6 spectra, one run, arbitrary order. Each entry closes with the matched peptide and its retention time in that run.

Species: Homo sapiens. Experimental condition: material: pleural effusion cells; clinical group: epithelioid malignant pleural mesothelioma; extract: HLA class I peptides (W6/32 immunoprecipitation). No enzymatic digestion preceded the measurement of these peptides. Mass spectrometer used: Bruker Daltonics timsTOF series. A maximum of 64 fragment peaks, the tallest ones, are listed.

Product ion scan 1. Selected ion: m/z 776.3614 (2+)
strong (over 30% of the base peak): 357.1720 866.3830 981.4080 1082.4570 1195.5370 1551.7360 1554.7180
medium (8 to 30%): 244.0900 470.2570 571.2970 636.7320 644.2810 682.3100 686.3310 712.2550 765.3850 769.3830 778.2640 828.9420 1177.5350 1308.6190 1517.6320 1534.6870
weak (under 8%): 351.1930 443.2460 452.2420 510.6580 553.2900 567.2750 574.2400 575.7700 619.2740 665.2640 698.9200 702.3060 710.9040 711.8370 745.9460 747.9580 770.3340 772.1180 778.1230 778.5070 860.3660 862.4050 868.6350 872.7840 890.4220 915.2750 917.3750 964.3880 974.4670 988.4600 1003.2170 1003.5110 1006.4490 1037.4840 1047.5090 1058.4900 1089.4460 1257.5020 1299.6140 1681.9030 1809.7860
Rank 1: NEILTDPSDDTKGF - 99%
Fragment matches: b2 = 244.0900; y3 = 351.1930; b3 = 357.1720; internal-ILTD = 443.2460; y4 = 452.2420; b4 = 470.2570; b5-H2O = 553.2900; y5 = 567.2750; b5 = 571.2970; internal-PSDDTK = 644.2810; y6-NH3 = 665.2640; y6 = 682.3100; b6 = 686.3310; y8 = 866.3830; y9-NH3 = 964.3880; y9 = 981.4080; y10 = 1082.4570; y11-H2O = 1177.5350; y11 = 1195.5370; y12 = 1308.6190
tR = 27.4 min

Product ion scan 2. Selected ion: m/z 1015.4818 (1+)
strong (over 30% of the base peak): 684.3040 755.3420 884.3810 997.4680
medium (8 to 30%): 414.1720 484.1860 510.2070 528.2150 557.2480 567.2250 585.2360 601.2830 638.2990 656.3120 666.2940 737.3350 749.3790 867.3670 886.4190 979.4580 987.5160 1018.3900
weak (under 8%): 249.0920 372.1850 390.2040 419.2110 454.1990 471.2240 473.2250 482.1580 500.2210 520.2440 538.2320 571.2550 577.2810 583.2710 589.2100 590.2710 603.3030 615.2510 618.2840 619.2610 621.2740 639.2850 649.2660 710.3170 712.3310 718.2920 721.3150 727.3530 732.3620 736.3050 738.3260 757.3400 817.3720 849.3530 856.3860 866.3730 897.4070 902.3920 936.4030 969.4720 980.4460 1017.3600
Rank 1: EHFNGVAEL - 99%
Fragment matches: b3 = 414.1720; a4 = 500.2210; b4-H2O = 510.2070; b4 = 528.2150; a5 = 557.2480; b5-H2O = 567.2250; b5 = 585.2360; a6 = 656.3120; b6-H2O = 666.2940; b6 = 684.3040; a7 = 727.3530; b7-H2O = 737.3350; b7-H2O 13C = 738.3260; y7 = 749.3790; b7 = 755.3420; a8 = 856.3860; b8-H2O = 866.3730; b8 = 884.3810; p-H2O = 997.4680
tR = 24.5 min

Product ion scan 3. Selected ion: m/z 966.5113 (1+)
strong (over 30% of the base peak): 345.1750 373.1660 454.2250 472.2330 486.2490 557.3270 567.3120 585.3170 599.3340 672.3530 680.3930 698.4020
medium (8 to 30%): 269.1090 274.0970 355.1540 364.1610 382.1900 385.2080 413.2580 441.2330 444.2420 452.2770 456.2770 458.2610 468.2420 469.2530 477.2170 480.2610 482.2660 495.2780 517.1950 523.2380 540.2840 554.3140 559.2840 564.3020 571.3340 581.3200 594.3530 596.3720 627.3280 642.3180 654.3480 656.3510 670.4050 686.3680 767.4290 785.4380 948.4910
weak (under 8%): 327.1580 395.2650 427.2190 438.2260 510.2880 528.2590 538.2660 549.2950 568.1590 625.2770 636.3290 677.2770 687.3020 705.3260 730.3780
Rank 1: SEGVVLLSY - 99%
Fragment matches: y2 = 269.1090; b3 = 274.0970; a4 = 345.1750; b4-H2O = 355.1540; b4 = 373.1660; y3 = 382.1900; internal-EGVV = 385.2080; a5 = 444.2420; b5-H2O = 454.2250; b5 = 472.2330; y4 = 495.2780; a6 = 557.3270; b6-H2O = 567.3120; b6 = 585.3170; y5 = 594.3530; a7 = 670.4050; b7-H2O = 680.3930; b7 = 698.4020; b8-H2O = 767.4290; b8 = 785.4380; p-H2O = 948.4910
tR = 42.9 min

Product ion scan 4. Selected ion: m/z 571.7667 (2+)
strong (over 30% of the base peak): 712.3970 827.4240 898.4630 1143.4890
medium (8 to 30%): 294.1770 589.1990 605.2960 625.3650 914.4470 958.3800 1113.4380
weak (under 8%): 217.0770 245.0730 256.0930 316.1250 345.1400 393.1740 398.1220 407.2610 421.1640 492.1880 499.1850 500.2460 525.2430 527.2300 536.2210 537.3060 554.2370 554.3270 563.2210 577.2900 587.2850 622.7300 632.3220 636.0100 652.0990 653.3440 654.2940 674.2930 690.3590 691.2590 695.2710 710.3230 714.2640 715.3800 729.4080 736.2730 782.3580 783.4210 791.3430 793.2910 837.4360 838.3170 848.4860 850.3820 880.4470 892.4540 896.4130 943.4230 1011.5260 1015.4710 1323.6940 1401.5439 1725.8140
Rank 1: DEADSAFLKF - 99%
Fragment matches: a2 = 217.0770; b2 = 245.0730; y2 = 294.1770; internal-ADSA = 345.1400; y3 = 407.2610; internal-DSAF = 421.1640; y4-NH3 = 537.3060; y4 = 554.3270; b6 = 589.1990; y5 = 625.3650; y6 = 712.3970; b7 = 736.2730; y7 = 827.4240; y8-H2O = 880.4470; y8 = 898.4630
tR = 42.3 min

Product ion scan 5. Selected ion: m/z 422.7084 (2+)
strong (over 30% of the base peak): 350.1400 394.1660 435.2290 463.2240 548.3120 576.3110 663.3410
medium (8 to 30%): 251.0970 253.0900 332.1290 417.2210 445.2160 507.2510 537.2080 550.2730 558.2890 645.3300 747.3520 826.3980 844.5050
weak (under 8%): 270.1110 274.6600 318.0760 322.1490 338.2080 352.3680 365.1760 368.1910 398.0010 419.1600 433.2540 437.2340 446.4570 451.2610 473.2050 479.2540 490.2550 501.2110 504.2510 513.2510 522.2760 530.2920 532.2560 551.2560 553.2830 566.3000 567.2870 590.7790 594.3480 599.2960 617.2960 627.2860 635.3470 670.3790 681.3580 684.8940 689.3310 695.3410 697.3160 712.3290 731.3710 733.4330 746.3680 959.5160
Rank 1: PNGLPPSY - 98%
Fragment matches: y2-H2O = 251.0970; b4-NH3 = 365.1760; y4-H2O = 445.2160; a5 = 451.2610; y4 = 463.2240; b5 = 479.2540; a6 = 548.3120; b6-H2O = 558.2890; b6 = 576.3110; a7 = 635.3470; b7-H2O = 645.3300; b7 = 663.3410; y7 = 747.3520
tR = 38.7 min

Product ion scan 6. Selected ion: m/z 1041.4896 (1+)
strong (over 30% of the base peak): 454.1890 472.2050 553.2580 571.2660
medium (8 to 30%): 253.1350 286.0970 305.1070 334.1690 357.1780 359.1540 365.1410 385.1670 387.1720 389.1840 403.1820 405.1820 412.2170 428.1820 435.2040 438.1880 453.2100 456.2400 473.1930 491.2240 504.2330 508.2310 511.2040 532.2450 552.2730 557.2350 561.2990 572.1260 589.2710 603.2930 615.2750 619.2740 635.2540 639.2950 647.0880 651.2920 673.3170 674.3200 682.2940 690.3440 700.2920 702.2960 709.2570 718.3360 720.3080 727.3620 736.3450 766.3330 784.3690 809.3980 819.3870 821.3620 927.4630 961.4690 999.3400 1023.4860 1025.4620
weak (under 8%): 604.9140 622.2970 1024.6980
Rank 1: DTSVSVFTW - 99%
Fragment matches: internal-SVF = 334.1690; b4-H2O = 385.1670; b4 = 403.1820; y3-H2O = 435.2040; y3 = 453.2100; b5-H2O = 472.2050; y4 = 552.2730; b6-H2O = 571.2660; b6 = 589.2710; y5 = 639.2950; b7-H2O = 718.3360; b7 = 736.3450; b8-H2O = 819.3870; p-H2O = 1023.4860
tR = 53.1 min